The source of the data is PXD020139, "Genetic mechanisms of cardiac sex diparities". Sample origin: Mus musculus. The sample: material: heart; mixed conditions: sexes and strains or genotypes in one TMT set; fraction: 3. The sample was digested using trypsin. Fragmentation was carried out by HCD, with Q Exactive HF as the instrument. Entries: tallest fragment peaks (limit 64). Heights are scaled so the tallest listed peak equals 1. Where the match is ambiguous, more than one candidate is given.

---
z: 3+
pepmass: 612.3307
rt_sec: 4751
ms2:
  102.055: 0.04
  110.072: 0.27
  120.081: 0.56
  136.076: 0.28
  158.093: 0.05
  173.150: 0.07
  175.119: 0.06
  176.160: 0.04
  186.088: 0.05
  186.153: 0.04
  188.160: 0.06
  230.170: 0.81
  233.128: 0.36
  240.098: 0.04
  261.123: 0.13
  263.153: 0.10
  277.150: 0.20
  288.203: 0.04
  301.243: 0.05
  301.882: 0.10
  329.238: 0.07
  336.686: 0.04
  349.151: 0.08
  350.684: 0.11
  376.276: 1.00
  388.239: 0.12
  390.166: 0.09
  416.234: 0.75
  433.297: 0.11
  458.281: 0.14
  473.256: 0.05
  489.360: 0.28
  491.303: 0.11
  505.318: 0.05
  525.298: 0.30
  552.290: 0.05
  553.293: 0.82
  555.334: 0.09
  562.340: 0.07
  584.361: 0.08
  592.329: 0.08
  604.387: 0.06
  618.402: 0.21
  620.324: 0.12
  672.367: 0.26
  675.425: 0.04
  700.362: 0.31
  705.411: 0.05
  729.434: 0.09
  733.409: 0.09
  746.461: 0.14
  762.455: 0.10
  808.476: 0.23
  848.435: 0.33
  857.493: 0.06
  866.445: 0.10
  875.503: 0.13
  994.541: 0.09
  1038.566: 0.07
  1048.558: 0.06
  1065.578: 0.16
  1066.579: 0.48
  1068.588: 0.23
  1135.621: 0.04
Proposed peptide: (+229.16)-GEHFPYEQEIK(+229.16) (very high)
Modifications: a TMT 6/10/11-plex tag on the N-terminus and a TMT 6/10/11-plex tag on K11 | Chemical formula: C79[13C]8H129N17[15N]2O24 | Precursor mass error: +1.9 ppm | Share of listed intensity explained: 66% | Cleavages seen: 9 of 10 | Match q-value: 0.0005 | Neutral mass: 1833.970 Da | Order not fixed by the main ion series: G1-E2
What each peak is:
376.276 → y1
489.360 → y2
618.402 → y3
746.461 → y4
875.503 → y5
1038.566 → y6
1135.621 → y7
416.234 → b2
553.293 → b3
277.150 → b3++
700.362 → b4
350.684 → b4++
729.434 → y4-NH3
857.493 → y5-H2O
388.239 → a2
525.298 → a3
672.367 → a4
233.128 → PY-CO internal
261.123 → PY internal
390.166 → PYE internal
102.055 → immonium E
110.072 → immonium H
120.081 → immonium F
136.076 → immonium Y
230.170 → intact tag